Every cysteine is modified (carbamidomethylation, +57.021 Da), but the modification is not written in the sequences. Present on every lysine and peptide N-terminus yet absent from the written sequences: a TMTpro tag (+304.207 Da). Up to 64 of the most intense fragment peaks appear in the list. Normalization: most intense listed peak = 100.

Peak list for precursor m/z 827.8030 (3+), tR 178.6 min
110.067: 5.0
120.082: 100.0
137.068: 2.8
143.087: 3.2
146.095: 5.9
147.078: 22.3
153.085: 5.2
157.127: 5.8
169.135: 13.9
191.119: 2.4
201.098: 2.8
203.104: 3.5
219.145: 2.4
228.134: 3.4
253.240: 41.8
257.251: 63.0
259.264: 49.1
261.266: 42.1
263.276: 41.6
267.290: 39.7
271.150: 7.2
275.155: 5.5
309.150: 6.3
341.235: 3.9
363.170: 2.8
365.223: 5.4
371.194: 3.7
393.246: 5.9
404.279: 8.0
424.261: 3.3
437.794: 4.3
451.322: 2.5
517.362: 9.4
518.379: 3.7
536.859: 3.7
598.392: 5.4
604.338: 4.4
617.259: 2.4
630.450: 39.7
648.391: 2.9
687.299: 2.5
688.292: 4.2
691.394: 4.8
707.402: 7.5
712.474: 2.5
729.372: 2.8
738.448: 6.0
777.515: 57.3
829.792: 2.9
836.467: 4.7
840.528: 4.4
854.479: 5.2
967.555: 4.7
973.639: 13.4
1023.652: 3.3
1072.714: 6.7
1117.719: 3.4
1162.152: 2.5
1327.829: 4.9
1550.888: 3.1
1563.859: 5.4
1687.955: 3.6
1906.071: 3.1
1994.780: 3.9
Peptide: VLIFPVVQQFTEAFVQALQ (moderate)
Ion assignments: 120.08 [immonium F]; 147.08 [y_1]; 404.28 [b_1]; 517.36 [b_2]; 630.45 [b_3]; 777.52 [b_4]; 973.64 [b_6]; 1072.71 [b_7]; 1687.96 [b_12-H2O]; 1906.07 [b_14-H2O]

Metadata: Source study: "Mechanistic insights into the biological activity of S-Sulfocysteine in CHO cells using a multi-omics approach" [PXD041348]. The origin of the sample is Cricetulus griseus. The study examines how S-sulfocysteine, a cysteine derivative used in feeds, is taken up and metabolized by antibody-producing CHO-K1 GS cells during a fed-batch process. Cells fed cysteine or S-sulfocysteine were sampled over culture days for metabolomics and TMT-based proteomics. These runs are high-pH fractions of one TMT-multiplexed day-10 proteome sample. The sample: run type: fraction series; strain: CHO-K1 GS; material: cells; extract: tryptic peptides, high pH reversed-phase fraction; fraction: fraction 4. Protein cleavage by trypsin. Tandem mass spectra were obtained on timsTOF Pro.